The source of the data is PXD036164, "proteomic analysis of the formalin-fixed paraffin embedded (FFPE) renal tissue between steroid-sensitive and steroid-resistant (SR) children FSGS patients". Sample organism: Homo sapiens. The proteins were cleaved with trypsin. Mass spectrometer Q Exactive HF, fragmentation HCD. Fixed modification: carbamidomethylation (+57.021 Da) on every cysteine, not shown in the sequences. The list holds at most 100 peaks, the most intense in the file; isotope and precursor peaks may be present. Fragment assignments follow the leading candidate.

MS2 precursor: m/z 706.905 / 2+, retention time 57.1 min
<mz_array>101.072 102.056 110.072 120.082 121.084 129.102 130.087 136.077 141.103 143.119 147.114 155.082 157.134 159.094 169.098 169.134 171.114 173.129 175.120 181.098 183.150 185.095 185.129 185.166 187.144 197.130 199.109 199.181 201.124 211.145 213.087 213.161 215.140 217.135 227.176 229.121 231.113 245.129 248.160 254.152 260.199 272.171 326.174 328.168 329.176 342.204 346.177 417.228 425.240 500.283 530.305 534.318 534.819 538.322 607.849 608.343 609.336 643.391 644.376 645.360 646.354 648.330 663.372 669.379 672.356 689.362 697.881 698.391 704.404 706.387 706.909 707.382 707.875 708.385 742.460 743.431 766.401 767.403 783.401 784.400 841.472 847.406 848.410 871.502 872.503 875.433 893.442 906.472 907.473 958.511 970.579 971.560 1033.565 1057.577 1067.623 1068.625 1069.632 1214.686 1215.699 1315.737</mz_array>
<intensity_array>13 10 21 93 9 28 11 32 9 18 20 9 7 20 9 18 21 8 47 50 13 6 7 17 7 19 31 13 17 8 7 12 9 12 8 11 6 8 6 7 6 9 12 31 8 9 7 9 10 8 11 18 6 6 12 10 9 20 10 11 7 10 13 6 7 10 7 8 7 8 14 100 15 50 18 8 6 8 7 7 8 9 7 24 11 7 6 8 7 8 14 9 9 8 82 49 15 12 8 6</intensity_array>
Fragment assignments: 175.120 (y1), 417.228 (y4), 530.305 (y5), 643.391 (y6), 742.460 (y7), 871.502 (y8), 970.579 (y9), 1067.623 (y10), 534.318 (y10²⁺), 1214.686 (y11), 607.849 (y11²⁺), 1315.737 (y12), 199.109 (b2), 346.177 (b3), 181.098 (b2-H2O), 328.168 (b3-H2O), 171.114 (a2), 698.391 (precursor-NH3²⁺), 169.134 (internal PV-CO), 185.166 (internal VL-CO), 197.130 (internal PV), 199.181 (internal LI-CO), 201.124 (internal VE-CO), 213.161 (internal VL), 217.135 (internal FP-CO), 227.176 (internal LI), 229.121 (internal VE), 245.129 (internal FP), 326.174 (internal PVE), 342.204 (internal EVL), 425.240 (internal PVEV), 538.322 (internal PVEVL), 102.056 (immonium E), 120.082 (immonium F), 121.084 (immonium F isotope), 534.819 (y10²⁺ isotope), 872.503 (y8 isotope), 1068.625 (y10 isotope), 1069.632 (y10 2nd isotope), 1215.699 (y11 isotope)
Candidate sequences:
1. PTFPVEVLINAGR - near certain
Modified residues: none
Chemical formula: C65H105N17O18
Theoretical neutral mass: 1411.7823 Da
Matched intensity: 52%
Backbone bonds with an ion: 10 of 12
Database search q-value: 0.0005
Organism: Homo sapiens
Order not shown by the fragments: N10-G12